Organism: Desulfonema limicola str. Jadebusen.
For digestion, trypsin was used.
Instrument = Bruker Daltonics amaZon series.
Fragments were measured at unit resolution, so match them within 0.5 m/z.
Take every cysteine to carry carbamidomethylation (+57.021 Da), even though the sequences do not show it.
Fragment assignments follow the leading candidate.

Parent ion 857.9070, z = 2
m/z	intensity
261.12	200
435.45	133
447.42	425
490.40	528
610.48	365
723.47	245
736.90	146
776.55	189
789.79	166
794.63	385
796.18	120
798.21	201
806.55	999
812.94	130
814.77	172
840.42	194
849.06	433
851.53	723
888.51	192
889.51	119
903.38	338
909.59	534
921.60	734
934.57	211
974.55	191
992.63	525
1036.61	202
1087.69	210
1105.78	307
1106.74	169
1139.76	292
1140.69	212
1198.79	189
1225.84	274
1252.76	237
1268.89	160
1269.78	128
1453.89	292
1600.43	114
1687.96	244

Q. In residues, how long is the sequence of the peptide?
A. 14 residues.

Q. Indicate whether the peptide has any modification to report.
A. No modification to report.

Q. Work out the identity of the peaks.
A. y2 at 261.12 | y3 at 447.42 | y4 at 610.48 | y6 at 806.55 | y7 at 921.60 | y8 at 992.63 | y9 at 1139.76 | y10 at 1252.76 | y12(2+) at 736.90 | b6 at 723.47 | b7 at 794.63 | b8 at 909.59 | b10 at 1105.78 | b11 at 1268.89 | y8-H2O at 974.55 | b7-H2O at 776.55 | b10-H2O at 1087.69 | a4 at 435.45 | precursor-H2O(2+) at 849.06 | b10+i at 1106.74 | y9+i at 1140.69 | b11+i at 1269.78

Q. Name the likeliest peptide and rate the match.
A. LEGYLFADPVYWNK
Posterior probability: 0.99